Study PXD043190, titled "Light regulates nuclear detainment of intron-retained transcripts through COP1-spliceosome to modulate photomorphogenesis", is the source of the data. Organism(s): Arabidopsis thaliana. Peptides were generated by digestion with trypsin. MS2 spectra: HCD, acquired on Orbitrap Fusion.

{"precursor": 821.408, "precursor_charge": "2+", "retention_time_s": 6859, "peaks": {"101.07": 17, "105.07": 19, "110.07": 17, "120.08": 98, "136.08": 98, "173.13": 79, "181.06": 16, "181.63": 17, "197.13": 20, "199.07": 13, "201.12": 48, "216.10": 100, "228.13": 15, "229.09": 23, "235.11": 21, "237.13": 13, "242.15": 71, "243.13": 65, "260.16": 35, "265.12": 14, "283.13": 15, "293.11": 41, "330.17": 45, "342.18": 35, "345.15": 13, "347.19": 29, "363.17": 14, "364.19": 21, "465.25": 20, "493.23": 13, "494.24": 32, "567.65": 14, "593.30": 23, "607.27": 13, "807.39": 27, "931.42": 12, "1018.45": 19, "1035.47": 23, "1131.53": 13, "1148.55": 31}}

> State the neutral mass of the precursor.
That works out to 1640.801 Da: (m/z − 1.00728) × 2.

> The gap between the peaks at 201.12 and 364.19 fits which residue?
The interval measures 163.07 and matches tyrosine (Y), residue mass 163.06.

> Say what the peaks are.
y2 = 260.16, y3 = 347.19, b2 = 201.12, b3 = 364.19, b4 = 493.23, b7 = 807.39, b9 = 1035.47, b10 = 1148.55, y2-H2O = 242.15, y2-NH3 = 243.13, y3-NH3 = 330.17, b9-NH3 = 1018.45, b10-NH3 = 1131.53, a2 = 173.13, int. SQ = 216.10, int. NL = 228.13, int. NN = 229.09, int. FS = 235.11, int. YE-CO = 265.12, int. YE = 293.11, int. NLN = 342.18, int. FSQ-H2O = 345.15, int. FSQ = 363.17, immonium Q = 101.07, immonium F = 120.08, immonium Y = 136.08

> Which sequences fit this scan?
SLYESNLNNLFSQL, near certain

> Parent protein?
Cysteine-rich repeat secretory protein 38 (CRRSP38, Q9LRJ9), residues 50 to 63; it is shared, with other genes numbering 1.

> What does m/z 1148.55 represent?
That's b10 at m/z 1148.55, in other words the first 10 residues (SLYESNLNNL), charge 1+.